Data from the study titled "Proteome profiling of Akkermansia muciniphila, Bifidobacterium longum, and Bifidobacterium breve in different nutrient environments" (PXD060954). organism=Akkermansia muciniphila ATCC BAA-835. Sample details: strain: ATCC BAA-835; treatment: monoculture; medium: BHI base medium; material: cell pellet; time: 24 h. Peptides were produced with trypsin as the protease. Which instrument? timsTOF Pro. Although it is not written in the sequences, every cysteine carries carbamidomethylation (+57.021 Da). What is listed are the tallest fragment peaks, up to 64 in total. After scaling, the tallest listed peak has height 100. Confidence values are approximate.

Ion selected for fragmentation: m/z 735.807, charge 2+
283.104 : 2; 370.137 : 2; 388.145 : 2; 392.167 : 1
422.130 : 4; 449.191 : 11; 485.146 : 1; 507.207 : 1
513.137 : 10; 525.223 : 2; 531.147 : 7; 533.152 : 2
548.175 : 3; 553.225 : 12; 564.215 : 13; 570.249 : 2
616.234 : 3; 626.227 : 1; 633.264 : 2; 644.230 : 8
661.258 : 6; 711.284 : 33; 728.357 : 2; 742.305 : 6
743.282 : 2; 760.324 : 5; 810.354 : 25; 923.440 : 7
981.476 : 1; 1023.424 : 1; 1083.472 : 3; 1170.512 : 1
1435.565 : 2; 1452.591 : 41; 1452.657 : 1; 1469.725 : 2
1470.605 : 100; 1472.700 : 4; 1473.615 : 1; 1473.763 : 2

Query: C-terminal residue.
R, arginine.

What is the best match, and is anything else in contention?
QGDSCIVFDGCGR
Reliability: high

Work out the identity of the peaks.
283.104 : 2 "b3-H2O"; 370.137 : 2 "b4-H2O"; 388.145 : 2 "b4"; 392.167 : 1 "y3"
422.130 : 4 "none"; 449.191 : 11 "y4"; 485.146 : 1 "none"; 507.207 : 1 "none"
513.137 : 10 "none"; 525.223 : 2 "none"; 531.147 : 7 "b5-NH3"; 533.152 : 2 "none"
548.175 : 3 "b5"; 553.225 : 12 "none"; 564.215 : 13 "y5"; 570.249 : 2 "none"
616.234 : 3 "none"; 626.227 : 1 "none"; 633.264 : 2 "a6"; 644.230 : 8 "b6-NH3"
661.258 : 6 "b6"; 711.284 : 33 "y6"; 728.357 : 2 "none"; 742.305 : 6 "b7-H2O"
743.282 : 2 "none"; 760.324 : 5 "b7"; 810.354 : 25 "y7"; 923.440 : 7 "y8"
981.476 : 1 "none"; 1023.424 : 1 "none"; 1083.472 : 3 "y9"; 1170.512 : 1 "y10"
1435.565 : 2 "none"; 1452.591 : 41 "none"; 1452.657 : 1 "none"; 1469.725 : 2 "none"
1470.605 : 100 "prec"; 1472.700 : 4 "none"; 1473.615 : 1 "none"; 1473.763 : 2 "none"

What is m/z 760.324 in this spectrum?
Assignment for m/z 760.324: b7, i.e. the first 7 residues (QGDSCIV), charge 1+.

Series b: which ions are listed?
b4, b5, b6 and b7.

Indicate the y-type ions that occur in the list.
y3, y4, y5, y6, y7, y8, y9 and y10.